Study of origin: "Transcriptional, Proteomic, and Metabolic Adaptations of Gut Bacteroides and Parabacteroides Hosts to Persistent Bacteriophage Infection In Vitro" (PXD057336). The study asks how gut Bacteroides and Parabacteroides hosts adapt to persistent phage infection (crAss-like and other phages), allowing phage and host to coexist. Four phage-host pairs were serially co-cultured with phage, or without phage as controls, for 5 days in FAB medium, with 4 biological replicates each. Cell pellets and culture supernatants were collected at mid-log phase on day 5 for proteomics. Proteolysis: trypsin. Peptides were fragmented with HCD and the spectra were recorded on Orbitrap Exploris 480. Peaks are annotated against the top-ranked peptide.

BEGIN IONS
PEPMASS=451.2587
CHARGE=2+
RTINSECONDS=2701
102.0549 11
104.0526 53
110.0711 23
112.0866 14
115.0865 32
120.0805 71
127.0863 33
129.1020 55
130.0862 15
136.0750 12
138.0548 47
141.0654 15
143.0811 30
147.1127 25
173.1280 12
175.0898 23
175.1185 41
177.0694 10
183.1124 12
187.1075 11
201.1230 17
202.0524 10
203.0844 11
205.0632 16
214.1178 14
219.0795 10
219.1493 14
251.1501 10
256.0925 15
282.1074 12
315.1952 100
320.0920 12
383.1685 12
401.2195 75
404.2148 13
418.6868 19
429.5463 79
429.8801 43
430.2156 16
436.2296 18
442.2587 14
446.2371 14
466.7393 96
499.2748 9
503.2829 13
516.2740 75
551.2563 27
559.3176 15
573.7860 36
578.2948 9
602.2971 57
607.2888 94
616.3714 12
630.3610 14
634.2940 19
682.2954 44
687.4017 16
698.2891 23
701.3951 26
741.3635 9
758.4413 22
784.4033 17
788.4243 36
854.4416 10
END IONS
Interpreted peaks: 175.1185 (y1) | 788.4243 (y8) | 701.3951 (y7) | 201.1230 (b2) | 559.3176 (y5) | 630.3610 (y6) | 446.2371 (y4) | 112.0866 (immonium R-NH3) | 442.2587 (parent-H2O^2) | 173.1280 (a2) | 183.1124 (b2-H2O) | 102.0549 (immonium E)
Top candidate: ISAAIAEAR [high, 90%]
Mods: none | Theoretical neutral mass: 900.5029 Da | Precursor mass error: -0.0 ppm | Share of listed intensity explained: 13% | Bond coverage: 6 of 8